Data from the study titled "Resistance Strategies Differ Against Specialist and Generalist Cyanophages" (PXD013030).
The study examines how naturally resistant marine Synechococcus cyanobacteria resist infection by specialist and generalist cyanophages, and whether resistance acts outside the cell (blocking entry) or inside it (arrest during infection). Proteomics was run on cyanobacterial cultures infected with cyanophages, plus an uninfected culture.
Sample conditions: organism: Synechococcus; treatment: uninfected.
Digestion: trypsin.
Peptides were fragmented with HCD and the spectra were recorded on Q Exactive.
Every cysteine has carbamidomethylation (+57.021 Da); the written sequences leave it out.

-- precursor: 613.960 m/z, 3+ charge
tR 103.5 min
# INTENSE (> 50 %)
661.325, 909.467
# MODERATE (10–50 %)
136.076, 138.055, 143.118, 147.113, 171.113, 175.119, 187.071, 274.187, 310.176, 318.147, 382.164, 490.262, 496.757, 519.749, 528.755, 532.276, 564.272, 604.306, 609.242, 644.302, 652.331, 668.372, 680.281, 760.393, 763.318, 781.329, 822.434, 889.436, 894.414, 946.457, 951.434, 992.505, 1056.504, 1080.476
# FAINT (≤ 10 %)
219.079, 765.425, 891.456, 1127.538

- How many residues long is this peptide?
  16 amino acid residues.

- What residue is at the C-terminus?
  Arginine, written R.

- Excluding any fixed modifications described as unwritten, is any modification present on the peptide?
  Nope.

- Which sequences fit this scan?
  RECYATLGEVGNSEVR
Posterior probability: 99%

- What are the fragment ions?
  136.076 [Y immonium], 175.119 [y1], 187.071 [GE internal], 274.187 [y2], 382.164 [b6-H2O(2+)], 490.262 [y4], 604.306 [y5], 609.242 [b4], 644.302 [y6-NH3], 661.325 [y6], 680.281 [b5], 760.393 [y7], 763.318 [b6-H2O], 781.329 [b6], 889.436 [y8], 894.414 [b7], 946.457 [y9], 951.434 [b8], 1080.476 [b9]
Further peaks fit a co-eluting peptide: VAM[+15.9949]SGLNDLYK [z=2] - 147.113 [y1], 171.113 [b2], 310.176 [y2], 318.147 [b3], 652.331 [y5], 822.434 [y7], 909.467 [y8], 1056.504 [y9], 1127.538 [y10]